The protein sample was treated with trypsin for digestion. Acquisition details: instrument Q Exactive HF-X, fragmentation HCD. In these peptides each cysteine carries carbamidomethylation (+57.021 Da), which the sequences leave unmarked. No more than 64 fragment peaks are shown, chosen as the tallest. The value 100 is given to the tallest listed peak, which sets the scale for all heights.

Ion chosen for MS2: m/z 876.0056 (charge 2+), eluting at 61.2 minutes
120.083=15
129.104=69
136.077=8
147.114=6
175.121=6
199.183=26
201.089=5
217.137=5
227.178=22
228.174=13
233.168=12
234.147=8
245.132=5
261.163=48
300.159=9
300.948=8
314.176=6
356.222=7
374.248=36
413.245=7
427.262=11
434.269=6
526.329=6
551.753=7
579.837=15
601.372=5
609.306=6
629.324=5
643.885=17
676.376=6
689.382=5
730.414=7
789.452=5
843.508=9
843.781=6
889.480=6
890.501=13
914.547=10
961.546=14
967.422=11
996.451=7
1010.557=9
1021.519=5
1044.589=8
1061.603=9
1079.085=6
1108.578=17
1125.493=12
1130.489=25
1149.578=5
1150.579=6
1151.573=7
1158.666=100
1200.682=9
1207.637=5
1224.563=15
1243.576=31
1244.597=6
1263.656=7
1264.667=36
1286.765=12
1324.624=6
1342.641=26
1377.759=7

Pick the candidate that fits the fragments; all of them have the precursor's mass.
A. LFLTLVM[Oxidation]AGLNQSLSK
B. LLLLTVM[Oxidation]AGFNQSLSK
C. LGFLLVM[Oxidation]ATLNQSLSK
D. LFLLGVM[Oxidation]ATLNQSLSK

Answer D: LFLLGVM[Oxidation]ATLNQSLSK.

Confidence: 0.99
What each peak is: 120.08 = Imm-F; 129.10 = y1-H2O; 147.11 = y1; 233.17 = a2; 234.15 = y2; 261.16 = b2; 374.25 = b3; 434.27 = y4; 676.38 = y6; 689.38 = y13++; 789.45 = y7; 890.50 = y8; 961.55 = y9; 1108.58 = y10; 1207.64 = y11; 1264.67 = y12; 1377.76 = y13
Probable co-eluting peptide: VSGLDHGADDYIVKPFAIEELLAR (3+, m/z 876.81): 175.12 = y1; 601.37 = y5; 609.31 = b6; 730.41 = y6; 843.51 = y7; 914.55 = y8; 967.42 = b10; 1130.49 = b11; 1158.67 = y10; 1243.58 = b12; 1286.77 = y11; 1342.64 = b13